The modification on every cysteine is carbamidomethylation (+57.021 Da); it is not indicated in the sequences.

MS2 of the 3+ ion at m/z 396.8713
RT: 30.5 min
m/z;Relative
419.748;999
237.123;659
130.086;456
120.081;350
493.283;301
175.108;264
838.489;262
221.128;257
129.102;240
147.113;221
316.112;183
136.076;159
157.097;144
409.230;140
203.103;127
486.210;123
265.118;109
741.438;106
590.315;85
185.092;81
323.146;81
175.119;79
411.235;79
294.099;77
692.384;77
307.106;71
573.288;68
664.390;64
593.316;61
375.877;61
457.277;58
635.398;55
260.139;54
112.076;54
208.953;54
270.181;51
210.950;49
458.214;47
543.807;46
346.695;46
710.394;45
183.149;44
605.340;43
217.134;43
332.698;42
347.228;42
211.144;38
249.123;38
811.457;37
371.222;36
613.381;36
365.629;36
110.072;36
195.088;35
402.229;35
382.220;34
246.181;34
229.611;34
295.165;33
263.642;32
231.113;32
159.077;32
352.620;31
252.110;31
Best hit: GHGAYLNESIK (near certain, 99%)
Modifications: none | Monoisotopic mass: 1187.5935 Da | Precursor error: -1.2 ppm | Backbone bonds with an ion: 7 of 10 | Organism: Phaffia rhodozyma
Ion assignments: 130.086 -> y_1-NH3, 129.102 -> y_1-H2O, 147.113 -> y_1, 136.076 -> immonium Y, 486.210 -> b_5, 590.315 -> y_5, 323.146 -> b_4, 573.288 -> y_5-NH3, 458.214 -> a_5, 347.228 -> y_3, 110.072 -> immonium H, 195.088 -> b_2, 252.110 -> b_3
Further peaks fit a co-eluting peptide: TTFPQRPNVK [z=3] - 203.103 -> b_2, 246.181 -> y_2, 457.277 -> y_4, 613.381 -> y_5, 741.438 -> y_6, 838.489 -> y_7

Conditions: The sample was taken from Phaffia rhodozyma. The study asks how the E3 ubiquitin ligase PTR1 regulates carotenoid, sterol and lipid metabolism in the astaxanthin-producing yeast Xanthophyllomyces dendrorhous. Ubiquitinated peptides from wild-type strain CBS 6938 cells were compared with those from a PTR1-disrupted mutant. Conditions of this sample: strain: CBS 6938; material: cells; time: 12 h culture; extract: K-ε-GG ubiquitin remnant peptide enrichment. The proteins had been digested by trypsin. Instrument: Q Exactive HF-X (fragmentation by HCD).